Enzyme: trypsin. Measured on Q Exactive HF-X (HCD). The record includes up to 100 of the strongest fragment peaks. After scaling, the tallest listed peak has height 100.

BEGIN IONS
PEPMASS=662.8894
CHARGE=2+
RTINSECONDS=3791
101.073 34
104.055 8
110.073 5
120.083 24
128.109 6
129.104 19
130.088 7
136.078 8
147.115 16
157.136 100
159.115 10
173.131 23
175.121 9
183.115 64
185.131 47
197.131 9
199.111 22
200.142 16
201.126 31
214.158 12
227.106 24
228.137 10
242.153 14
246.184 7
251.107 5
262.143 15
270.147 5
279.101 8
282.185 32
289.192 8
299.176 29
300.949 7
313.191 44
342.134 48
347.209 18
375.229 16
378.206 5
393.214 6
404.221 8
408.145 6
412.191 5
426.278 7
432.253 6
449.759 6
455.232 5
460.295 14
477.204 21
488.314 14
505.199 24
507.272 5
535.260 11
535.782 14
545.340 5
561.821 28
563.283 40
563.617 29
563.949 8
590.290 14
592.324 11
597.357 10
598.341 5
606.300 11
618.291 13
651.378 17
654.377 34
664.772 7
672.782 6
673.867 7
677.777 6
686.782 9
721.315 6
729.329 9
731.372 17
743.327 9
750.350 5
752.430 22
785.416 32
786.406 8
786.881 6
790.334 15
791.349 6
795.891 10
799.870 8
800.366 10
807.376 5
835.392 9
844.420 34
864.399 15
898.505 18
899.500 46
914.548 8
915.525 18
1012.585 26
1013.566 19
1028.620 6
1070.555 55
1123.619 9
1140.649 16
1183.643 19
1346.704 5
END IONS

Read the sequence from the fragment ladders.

The precursor ion (m/z 662.8894, charge 2+) has a neutral mass of 1323.764 Da.

Reading from the C-terminal end, the y series starts at water plus a proton (19.018):
y1 147.115: +128.097 = K
y2 262.143: +115.028 = D
y3 375.229: +113.086 = L/I
y4 488.314: +113.085 = L/I
y5 651.378: +163.064 = Y
y6 752.430: +101.052 = T
y7 899.500: +147.070 = F
y8 1012.585: +113.085 = L/I
y9 1140.649: +128.064 = Q
End of the y ladder to MH+: 184.12 = possibly A + L/I

Start at 1.007 (a proton) and follow the b series from the N-terminus:
b2 185.131: +184.124 = possibly A + L/I
b3 313.191: +128.060 = Q
b4 426.278: +113.087 = L/I

Sequence with mass gaps: {184.124}QLFTYLLDK. Each L may be isoleucine.

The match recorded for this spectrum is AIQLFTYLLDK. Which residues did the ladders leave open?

The gap of 184.124 is AI, calculated 184.121.
Its calculated mass is 1323.744 Da, and the precursor gives 1323.764.

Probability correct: 0.99
Identified fragments: imm(Q) (101.073) | imm(F) (120.083) | y1-H2O (129.104) | y1-NH3 (130.088) | imm(Y) (136.078) | y1 (147.115) | a2 (157.136) | b2 (185.131) | y2 (262.143) | b3 (313.191) | y3 (375.229) | internal TYL (378.206) | internal FTY (412.191) | b4 (426.278) | y4 (488.314) | y9-H2O(2+) (561.821) | y5 (651.378) | prec-NH3(2+) (654.377) | y6 (752.430) | y7 (899.500) | y8 (1012.585) | y9-NH3 (1123.619) | y9 (1140.649)